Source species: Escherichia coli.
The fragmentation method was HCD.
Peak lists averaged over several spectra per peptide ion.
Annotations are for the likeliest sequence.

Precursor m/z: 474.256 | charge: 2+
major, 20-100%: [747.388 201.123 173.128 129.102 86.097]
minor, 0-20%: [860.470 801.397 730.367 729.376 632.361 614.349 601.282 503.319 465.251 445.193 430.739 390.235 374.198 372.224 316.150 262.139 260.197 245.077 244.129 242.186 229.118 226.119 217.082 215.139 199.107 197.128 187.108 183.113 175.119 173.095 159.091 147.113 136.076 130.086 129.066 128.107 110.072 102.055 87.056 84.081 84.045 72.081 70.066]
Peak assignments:
ion	m/z
y1	147.113
y2	262.139
y3	390.235
y4	503.319
y5	632.361
y6	747.388
y6 2+	374.198
y7	860.470
y7 2+	430.739
b2	201.123
b3	316.150
b4	445.193
b7	801.397
y1-H2O	129.102
y1-NH3	130.086
y2-H2O	244.129
y3-H2O	372.224
y5-H2O	614.349
y6-H2O	729.376
y6-NH3	730.367
b2-H2O	183.113
a2	173.128
p-H2O 2+	465.251
DE-CO internal	217.082
LD internal	229.118
IK internal	242.186
DE internal	245.077
Imm-E-H2O	84.045
Imm-K-NH3	84.081
Imm-L/I	86.097
Imm-E	102.055
Proposed peptides:
1. SLDEIKDK (confidence 99%)
Molecular formula: C40H70N10O16 | Calculated mass: 946.4971 Da | Explained intensity: 82% | Bond coverage: 7 of 7 | From protein: Superoxide dismutase [Cu-Zn] (sodC, P0AGD1) | Protein's organism: Escherichia coli | Residues the ladder does not order: none